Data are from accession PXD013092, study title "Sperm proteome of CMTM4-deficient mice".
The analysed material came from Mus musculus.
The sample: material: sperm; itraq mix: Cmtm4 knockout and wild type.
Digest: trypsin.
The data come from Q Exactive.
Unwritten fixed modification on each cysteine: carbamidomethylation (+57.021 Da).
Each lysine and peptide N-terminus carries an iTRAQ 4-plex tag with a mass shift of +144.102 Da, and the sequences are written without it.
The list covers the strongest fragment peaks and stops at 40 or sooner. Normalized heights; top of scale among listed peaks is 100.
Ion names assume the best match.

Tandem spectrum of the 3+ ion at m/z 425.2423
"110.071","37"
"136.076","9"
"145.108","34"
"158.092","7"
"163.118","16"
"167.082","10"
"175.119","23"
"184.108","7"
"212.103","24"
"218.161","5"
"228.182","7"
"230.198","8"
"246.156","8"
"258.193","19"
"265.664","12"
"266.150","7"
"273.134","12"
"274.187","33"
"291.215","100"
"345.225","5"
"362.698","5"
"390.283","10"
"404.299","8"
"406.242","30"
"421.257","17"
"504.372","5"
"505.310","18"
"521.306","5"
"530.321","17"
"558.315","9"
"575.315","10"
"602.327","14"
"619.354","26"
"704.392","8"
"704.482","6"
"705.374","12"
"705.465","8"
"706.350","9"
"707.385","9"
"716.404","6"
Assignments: y1 +K (291.215), y2 +D (406.242), y3 +V (505.310), y4 +N (619.354), y5 +P (716.404), b1 +I (258.193), b2 +Y (421.257), b3 +H (558.315), y1-NH3 (274.187), y4-NH3 (602.327), a1 (230.198), a3 (530.321), int. PN-CO (184.108), int. PN (212.103), H immonium (110.071), Y immonium (136.076), cleaved tag (145.108)
Match: IYHPNVDK (almost certain)
Mass error: -1.5 ppm; Bond coverage: 7 of 7; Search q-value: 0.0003; Protein: Ubiquitin-conjugating enzyme E2 N (Ube2n, P61089); Taxon: Mus musculus; Precursor neutral mass: 1272.705 Da